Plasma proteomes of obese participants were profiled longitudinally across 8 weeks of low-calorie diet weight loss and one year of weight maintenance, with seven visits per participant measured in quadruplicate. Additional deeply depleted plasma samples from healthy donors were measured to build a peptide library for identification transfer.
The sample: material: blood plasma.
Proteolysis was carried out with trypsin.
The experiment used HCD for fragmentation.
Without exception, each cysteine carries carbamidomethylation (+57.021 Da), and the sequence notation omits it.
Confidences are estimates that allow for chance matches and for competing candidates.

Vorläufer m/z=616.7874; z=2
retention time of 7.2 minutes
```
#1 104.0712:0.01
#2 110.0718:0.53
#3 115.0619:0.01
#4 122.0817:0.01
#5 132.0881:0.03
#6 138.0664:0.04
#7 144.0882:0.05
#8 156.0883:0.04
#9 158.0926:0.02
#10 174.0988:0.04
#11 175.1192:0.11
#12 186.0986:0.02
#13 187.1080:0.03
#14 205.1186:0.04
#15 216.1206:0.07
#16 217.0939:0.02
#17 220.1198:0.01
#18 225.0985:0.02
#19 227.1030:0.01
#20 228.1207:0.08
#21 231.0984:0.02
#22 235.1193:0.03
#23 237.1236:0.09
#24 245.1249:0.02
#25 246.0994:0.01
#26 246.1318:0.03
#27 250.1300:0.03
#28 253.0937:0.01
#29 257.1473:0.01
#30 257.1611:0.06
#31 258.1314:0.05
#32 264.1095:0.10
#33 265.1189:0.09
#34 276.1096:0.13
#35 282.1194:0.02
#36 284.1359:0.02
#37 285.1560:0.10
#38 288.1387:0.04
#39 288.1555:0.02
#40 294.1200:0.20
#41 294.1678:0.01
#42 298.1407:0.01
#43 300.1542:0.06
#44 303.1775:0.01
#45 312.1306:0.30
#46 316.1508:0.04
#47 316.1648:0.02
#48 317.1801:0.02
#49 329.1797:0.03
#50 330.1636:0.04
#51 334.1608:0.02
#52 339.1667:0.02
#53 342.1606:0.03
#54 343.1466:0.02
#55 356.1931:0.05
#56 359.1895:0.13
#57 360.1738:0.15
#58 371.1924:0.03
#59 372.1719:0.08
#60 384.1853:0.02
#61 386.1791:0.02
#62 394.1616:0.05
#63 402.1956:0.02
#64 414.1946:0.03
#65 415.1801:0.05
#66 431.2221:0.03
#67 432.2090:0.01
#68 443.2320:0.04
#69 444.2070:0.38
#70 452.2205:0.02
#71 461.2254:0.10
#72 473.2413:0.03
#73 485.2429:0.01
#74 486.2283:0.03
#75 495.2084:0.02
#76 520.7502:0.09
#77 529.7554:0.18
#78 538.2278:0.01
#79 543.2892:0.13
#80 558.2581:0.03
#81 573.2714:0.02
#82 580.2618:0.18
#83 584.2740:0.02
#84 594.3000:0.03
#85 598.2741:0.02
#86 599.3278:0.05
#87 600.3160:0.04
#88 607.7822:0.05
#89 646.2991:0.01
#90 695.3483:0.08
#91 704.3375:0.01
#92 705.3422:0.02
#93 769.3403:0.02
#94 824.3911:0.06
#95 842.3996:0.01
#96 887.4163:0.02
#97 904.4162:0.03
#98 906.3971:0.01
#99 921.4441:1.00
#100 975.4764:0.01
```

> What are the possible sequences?
SSHPETYQQR
Probability: 0.99

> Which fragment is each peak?
110.0718: H immonium | 158.0926: y1-NH3 | 175.1192: y1 | 225.0985: internal-SH | 227.1030: internal-PE | 231.0984: internal-ET | 235.1193: internal-HP | 237.1236: internal-TY-CO | 265.1189: internal-TY | 284.1359: a3 | 294.1200: b3-H2O | 303.1775: y2 | 312.1306: b3 | 394.1616: internal-ETY | 452.2205: y7-H2O 2+ | 461.2254: y7 2+ | 520.7502: y8-H2O 2+ | 529.7554: y8 2+ | 538.2278: b5 | 573.2714: y9 2+ | 594.3000: y4 | 607.7822: prec-H2O 2+ | 695.3483: y5 | 824.3911: y6 | 904.4162: y7-NH3 | 921.4441: y7

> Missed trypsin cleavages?
No missed sites.

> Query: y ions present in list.
y1, y2, y4, y5, y6, y7, y8 and y9.

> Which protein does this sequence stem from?
Adhesion G protein-coupled receptor F5 (ADGRF5, Q8IZF2), residues 860 to 869.

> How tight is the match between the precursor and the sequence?
Referenced to the computed m/z of 616.7864, the error is +1.7 ppm.